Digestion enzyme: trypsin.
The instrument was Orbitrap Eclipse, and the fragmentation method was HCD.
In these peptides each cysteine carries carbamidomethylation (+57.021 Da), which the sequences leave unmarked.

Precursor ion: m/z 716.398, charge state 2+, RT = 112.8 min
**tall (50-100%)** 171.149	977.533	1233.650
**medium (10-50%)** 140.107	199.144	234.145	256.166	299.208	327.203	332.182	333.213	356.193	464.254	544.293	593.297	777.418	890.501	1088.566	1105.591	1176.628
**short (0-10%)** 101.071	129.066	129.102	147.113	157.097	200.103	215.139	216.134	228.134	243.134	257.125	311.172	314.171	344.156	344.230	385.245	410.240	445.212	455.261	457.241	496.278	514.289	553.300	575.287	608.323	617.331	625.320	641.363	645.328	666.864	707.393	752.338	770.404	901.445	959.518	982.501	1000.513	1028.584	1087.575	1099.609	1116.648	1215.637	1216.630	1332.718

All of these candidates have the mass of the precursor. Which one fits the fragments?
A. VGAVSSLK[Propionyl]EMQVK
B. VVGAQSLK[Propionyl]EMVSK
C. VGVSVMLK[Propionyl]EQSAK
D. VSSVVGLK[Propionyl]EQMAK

B

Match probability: 0.90
Ions assigned:
147.113,y1
234.145,y2
333.213,y3
464.254,y4
593.297,y5
777.418,y6
890.501,y7
977.533,y8
1105.591,y9
553.300,y9++
1176.628,y10
1233.650,y11
617.331,y11++
1332.718,y12
666.864,y12++
199.144,b2
256.166,b3
327.203,b4
455.261,b5
129.102,y1-H2O
216.134,y2-H2O
575.287,y5-H2O
959.518,y8-H2O
1087.575,y9-H2O
1088.566,y9-NH3
544.293,y9-H2O++
1215.637,y11-H2O
1216.630,y11-NH3
608.323,y11-H2O++
171.149,a2
299.208,a4
707.393,parent-H2O++
129.066,internal-GA
157.097,internal-VG
200.103,internal-AQ
228.134,internal-VGA
257.125,internal-GAQ
314.171,internal-K[Propionyl]E
344.156,internal-GAQS
356.193,internal-VGAQ
385.245,internal-SLK[Propionyl]
445.212,internal-K[Propionyl]EM
514.289,internal-SLK[Propionyl]E
101.071,immonium Q